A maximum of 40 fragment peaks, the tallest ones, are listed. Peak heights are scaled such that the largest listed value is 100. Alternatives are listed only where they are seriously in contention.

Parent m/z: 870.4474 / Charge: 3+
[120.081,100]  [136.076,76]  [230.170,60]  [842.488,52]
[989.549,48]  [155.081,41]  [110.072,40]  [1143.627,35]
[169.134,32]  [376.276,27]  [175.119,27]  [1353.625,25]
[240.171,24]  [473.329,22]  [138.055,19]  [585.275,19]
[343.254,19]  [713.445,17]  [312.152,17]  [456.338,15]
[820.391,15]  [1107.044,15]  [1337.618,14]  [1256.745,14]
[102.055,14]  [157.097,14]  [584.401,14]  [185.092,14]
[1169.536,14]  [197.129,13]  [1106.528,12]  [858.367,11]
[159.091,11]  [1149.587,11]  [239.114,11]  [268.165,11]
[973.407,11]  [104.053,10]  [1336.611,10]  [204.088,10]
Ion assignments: y1 175.119, y8 973.407, y10 1169.536, y10(2+) 585.275, y12 1353.625, b1 343.254, b2 456.338, b3 584.401, b4 713.445, b5 842.488, b6 989.549, b8 1143.627, y12-NH3 1336.611, int(PG) 155.081, int(PS-CO) 157.097, int(PV-CO) 169.134, int(PS) 185.092, int(PV) 197.129, int(PGI) 268.165, immonium E 102.055, immonium H 110.072, immonium F 120.081, whole tag 230.170, y12-NH3+i 1337.618
Potential peptides:
1. (tmt)-LLQEEFPGIPSPVDAAVEC(cam)H(ox)R - low
2. (tmt)-LLQEEFPGIPSP(ox)VDAAVEC(cam)HR - very low
Precursor neutral mass: 2608.320 Da

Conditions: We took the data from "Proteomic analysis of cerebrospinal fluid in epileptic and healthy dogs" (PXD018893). Source organism: Canis lupus familiaris. Sample conditions: material: cerebrospinal fluid. The peptides come from proteins digested with trypsin. Recorded on Q Exactive Plus.